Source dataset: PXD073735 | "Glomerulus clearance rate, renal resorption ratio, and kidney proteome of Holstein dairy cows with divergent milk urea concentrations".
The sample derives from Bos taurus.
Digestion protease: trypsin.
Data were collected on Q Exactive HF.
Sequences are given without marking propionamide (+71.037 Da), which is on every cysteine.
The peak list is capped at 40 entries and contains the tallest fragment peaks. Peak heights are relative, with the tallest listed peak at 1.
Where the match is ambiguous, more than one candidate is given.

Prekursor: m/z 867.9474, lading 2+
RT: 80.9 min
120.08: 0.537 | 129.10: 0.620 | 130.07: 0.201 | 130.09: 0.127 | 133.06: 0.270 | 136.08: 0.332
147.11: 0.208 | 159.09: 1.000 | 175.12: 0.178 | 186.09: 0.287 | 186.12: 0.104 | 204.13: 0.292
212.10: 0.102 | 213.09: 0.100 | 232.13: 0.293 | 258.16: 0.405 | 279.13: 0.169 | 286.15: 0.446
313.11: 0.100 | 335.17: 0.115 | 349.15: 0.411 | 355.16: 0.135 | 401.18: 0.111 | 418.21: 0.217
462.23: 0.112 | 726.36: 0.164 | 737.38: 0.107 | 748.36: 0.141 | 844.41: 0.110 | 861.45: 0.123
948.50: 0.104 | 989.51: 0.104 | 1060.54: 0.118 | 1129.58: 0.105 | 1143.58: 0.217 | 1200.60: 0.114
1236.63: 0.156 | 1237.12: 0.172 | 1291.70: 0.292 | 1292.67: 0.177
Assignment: ANYLSQALQAGTVWVN
Estimated confidence: almost certain, 99%
PTMs: none
Bonds covered: 10 of 15
Protein: Aldehyde dehydrogenase, mitochondrial (ALDH2, P20000)
Species: Bos taurus
Residues whose order the peaks leave open: A1-N2, S5-A7, G11-V13
Fragment ions:
133.06	y_1+
232.13	y_2+
418.21	y_3+
186.09	b_2+
349.15	b_3+
462.23	b_4+
748.36	b_7+
861.45	b_8+
989.51	b_9+
1060.54	b_10+
401.18	y_3-NH3+
844.41	b_8-NH3+
1200.60	b_12-H2O+
258.16	VW-CO internal
286.15	VW internal
136.08	immonium Y
159.09	immonium W